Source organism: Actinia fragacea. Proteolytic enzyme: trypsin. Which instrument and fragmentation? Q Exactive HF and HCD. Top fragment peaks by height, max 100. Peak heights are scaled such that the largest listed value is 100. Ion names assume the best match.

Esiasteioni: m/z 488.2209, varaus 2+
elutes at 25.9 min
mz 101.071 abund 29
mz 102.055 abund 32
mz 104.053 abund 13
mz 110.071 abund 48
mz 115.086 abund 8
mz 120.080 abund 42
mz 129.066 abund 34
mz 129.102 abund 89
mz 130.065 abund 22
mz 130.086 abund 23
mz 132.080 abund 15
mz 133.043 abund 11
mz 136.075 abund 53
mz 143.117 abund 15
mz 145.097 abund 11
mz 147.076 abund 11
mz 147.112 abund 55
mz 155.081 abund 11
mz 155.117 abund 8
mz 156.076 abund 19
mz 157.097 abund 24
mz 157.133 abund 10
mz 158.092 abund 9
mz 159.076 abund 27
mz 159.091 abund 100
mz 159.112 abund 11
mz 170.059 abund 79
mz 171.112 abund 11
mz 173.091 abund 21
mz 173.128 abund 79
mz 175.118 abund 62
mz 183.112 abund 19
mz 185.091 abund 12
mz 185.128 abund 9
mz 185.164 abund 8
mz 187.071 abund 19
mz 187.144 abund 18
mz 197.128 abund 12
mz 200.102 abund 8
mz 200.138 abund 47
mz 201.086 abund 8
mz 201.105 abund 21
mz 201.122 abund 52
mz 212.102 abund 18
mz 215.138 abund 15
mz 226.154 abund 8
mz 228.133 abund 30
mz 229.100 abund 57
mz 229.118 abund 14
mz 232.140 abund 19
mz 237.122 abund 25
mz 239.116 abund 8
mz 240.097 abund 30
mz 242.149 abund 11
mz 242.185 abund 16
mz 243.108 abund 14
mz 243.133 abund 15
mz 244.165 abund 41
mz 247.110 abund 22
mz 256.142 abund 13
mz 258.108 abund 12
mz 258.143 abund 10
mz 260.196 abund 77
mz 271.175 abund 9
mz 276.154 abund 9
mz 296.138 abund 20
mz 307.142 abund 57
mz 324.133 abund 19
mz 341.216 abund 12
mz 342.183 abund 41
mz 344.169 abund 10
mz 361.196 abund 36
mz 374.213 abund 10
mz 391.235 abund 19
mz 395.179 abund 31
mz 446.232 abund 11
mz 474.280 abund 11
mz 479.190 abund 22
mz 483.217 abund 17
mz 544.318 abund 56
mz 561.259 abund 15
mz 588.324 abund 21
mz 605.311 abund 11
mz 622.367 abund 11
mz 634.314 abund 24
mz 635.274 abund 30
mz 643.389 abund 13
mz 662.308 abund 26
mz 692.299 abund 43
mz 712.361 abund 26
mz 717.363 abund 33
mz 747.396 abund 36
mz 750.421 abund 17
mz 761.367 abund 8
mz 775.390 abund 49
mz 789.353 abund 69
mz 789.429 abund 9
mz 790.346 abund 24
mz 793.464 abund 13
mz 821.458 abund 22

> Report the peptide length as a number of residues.
Number of residues: 9.

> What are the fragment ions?
147.11  y1 +K
307.14  y2 +C[Carbamidomethyl]
479.19  y4 +GD
240.10  y4++
635.27  y6 +GV
692.30  y7 +G
789.35  y8 +P
395.18  y8++
129.10  y1-H2O
130.09  y1-NH3
256.14  a2
133.04  immonium C(cam)
159.09  immonium W

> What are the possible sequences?
  WPGGVGDC[Carbamidomethyl]K - 99%

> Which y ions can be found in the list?
y1, y2, y4, y6, y7 and y8.

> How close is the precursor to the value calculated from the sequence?
The expected m/z is 488.2213, making the error -0.8 ppm.

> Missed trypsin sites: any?
Missed sites: 0.

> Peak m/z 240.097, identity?
The signal at m/z 240.097 is annotated y4++: the last 4 residues (GDCK), charge 2+.